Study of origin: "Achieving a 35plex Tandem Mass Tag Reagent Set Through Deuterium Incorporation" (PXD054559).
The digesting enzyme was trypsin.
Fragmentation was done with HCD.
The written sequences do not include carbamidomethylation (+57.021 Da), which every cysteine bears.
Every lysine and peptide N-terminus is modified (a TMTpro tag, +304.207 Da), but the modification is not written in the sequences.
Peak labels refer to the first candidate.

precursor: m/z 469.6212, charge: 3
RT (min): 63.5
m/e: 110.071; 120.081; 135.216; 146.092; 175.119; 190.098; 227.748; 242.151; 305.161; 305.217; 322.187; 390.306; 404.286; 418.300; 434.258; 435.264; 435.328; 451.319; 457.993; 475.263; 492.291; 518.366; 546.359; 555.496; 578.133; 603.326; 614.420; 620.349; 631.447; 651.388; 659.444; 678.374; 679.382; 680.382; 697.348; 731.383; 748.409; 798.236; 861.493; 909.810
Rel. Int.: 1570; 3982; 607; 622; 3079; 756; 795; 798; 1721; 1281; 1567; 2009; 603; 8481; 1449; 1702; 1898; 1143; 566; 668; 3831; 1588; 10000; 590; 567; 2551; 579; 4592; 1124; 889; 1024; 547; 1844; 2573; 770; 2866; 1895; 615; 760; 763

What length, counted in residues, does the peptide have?
It contains 9 residues.

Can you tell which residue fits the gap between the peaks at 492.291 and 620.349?
The interval measures 128.058 and matches glutamine (Q), residue mass 128.059.

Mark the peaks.
m/z 546.359: b2
m/z 418.300: b1
m/z 620.349: y5
m/z 120.081: F immonium
m/z 492.291: y4
m/z 175.119: y1
m/z 731.383: y6-NH3
m/z 603.326: y5-NH3
m/z 390.306: a1
m/z 748.409: y6
m/z 305.161: y2-NH3
m/z 435.264: y3
m/z 518.366: a2
m/z 322.187: y2
m/z 305.217: whole tag
m/z 631.447: a3
m/z 659.444: b3
m/z 242.151: int. QL
m/z 861.493: y7
m/z 475.263: y4-NH3

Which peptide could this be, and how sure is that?
LQLQQGLFR
Confidence: 0.99

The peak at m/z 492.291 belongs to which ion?
m/z 492.291: y4, the last 4 residues (GLFR), charge 1+.